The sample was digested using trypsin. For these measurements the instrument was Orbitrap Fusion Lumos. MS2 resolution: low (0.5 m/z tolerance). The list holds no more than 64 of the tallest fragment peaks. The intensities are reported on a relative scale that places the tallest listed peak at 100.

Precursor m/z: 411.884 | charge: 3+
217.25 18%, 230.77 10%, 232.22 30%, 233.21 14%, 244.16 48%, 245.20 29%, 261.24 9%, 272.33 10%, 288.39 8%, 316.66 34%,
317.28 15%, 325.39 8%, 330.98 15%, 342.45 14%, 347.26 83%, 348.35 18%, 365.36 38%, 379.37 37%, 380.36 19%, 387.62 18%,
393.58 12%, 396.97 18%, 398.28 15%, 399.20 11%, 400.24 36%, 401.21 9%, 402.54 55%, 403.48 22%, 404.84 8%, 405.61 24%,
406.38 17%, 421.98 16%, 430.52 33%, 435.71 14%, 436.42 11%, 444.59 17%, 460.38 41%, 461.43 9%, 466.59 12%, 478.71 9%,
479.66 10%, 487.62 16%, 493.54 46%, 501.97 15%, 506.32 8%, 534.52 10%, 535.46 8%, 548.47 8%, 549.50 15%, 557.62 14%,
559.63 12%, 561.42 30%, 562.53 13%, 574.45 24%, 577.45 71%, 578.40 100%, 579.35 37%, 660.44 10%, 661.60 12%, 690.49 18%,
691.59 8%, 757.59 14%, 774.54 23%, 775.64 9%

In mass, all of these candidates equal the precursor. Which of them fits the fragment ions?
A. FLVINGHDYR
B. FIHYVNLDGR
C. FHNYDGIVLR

B: FIHYVNLDGR.

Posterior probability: 99%
Marked peaks:
y2: 232.22
b2: 261.24
b5^2: 330.98
y3: 347.26
b3: 398.28
b7^2: 444.59
y4: 460.38
y4 M+1: 461.43
y8^2: 487.62
b8^2: 501.97
b4: 561.42
b4 M+1: 562.53
y5: 574.45
b5: 660.44
b6: 774.54
b6 M+1: 775.64